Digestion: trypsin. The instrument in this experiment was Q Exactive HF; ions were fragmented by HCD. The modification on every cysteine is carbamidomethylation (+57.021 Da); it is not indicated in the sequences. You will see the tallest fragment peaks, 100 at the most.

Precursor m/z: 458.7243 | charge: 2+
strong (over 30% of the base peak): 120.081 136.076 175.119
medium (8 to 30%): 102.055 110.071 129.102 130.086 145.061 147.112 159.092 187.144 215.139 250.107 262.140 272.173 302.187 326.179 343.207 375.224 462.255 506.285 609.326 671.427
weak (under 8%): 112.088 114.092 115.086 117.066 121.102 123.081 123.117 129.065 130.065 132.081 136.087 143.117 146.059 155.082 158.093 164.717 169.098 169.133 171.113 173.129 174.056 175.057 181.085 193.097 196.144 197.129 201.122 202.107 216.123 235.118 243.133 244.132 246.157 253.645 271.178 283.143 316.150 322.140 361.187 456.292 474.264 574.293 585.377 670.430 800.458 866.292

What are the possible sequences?
SGYFSLDK
Probability: 99%

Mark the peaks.
136.076 imm Y | 120.081 imm F | 129.102 y1-H2O | 147.112 y1 | 262.140 y2 | 462.255 y4 | 130.086 y1-NH3 | 609.326 y5 | 145.061 b2 | 375.224 y3 | 117.066 a2 | 244.132 y2-H2O | 316.150 int(SLD)

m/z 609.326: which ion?
The ion y5 accounts for m/z 609.326: the last 5 residues (FSLDK), charge 1+.

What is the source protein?
glutamine--tRNA ligase (PTTT1_LOCUS32853, A0A8J9X464), residues 540 to 547.